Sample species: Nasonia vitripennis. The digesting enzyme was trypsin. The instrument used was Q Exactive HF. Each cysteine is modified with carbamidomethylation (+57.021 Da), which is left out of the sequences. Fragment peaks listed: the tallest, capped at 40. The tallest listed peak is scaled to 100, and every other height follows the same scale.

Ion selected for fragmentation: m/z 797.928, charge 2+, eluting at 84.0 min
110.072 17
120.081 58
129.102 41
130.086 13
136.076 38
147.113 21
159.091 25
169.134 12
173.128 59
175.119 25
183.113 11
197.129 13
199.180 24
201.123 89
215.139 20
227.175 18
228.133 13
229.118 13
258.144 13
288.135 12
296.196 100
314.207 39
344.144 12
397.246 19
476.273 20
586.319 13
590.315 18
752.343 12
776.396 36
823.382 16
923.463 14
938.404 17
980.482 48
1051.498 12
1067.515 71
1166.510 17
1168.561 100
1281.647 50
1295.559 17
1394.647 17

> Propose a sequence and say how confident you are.
LSILTSGFWNSIEK, probability 99%

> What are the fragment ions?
{"120.081": "imm F", "129.102": "y(1)-18", "130.086": "y(1)-17", "147.113": "y(1)", "159.091": "imm W", "173.128": "a(2)", "183.113": "b(2)-18", "197.129": "LT-18 internal", "199.180": "IL-28 internal", "201.123": "b(2)", "215.139": "LT internal", "227.175": "IL internal", "258.144": "y(2)-18", "296.196": "b(3)-18", "314.207": "b(3)", "476.273": "y(4)", "590.315": "y(5)", "776.396": "y(6)", "923.463": "y(7)", "980.482": "y(8)", "1067.515": "y(9)", "1168.561": "y(10)", "1281.647": "y(11)"}

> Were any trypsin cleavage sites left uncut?
None present.

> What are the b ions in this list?
b2 and b3.